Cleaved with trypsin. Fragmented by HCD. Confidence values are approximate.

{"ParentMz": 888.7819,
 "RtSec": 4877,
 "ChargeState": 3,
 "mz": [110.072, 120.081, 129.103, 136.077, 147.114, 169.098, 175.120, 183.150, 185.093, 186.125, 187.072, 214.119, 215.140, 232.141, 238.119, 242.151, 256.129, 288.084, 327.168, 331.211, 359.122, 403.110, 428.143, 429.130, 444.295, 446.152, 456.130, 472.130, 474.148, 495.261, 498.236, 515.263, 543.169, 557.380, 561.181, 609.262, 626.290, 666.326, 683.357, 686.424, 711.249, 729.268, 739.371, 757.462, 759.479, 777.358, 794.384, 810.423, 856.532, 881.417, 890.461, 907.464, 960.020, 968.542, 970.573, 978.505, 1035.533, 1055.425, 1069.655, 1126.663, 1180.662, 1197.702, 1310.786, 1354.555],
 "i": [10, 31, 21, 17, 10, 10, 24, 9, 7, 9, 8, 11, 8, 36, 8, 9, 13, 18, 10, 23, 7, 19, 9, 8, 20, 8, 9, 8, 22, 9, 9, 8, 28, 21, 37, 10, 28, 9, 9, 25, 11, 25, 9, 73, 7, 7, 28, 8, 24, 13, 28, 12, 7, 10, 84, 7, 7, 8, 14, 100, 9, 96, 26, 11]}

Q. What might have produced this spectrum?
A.
1. DGDDASPAPSAAGNQLAGVNVAELLVGR | firm

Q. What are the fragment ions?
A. 169.098 internal-PA | 175.120 y(1)+ | 185.093 internal-SP | 186.125 internal-VN-CO | 187.072 internal-DA | 214.119 internal-VN | 232.141 y(2)+ | 238.119 internal-ASP-H2O | 242.151 internal-QL | 256.129 internal-ASP | 288.084 b(3)+ | 327.168 internal-ASPA | 331.211 y(3)+ | 359.122 internal-GDDA | 403.110 b(4)+ | 444.295 y(4)+ | 446.152 a(5)+ | 474.148 b(5)+ | 495.261 internal-PAPSAA | 498.236 internal-PSAAGN | 543.169 b(6)-H2O+ | 557.380 y(5)+ | 561.181 b(6)+ | 686.424 y(6)+ | 729.268 b(8)+ | 757.462 y(7)+ | 856.532 y(8)+ | 960.020 y(20)-NH3++ | 968.542 y(20)++ | 970.573 y(9)+ | 1055.425 b(12)+ | 1126.663 y(11)+ | 1197.702 y(12)+ | 1310.786 y(13)+ | 1354.555 b(15)+

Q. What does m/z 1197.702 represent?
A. The identity of the m/z 1197.702 peak is y(12)+: the last 12 residues (AGVNVAELLVGR), charge 1+.

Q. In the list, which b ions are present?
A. b3, b4, b5, b6, b8, b12 and b15.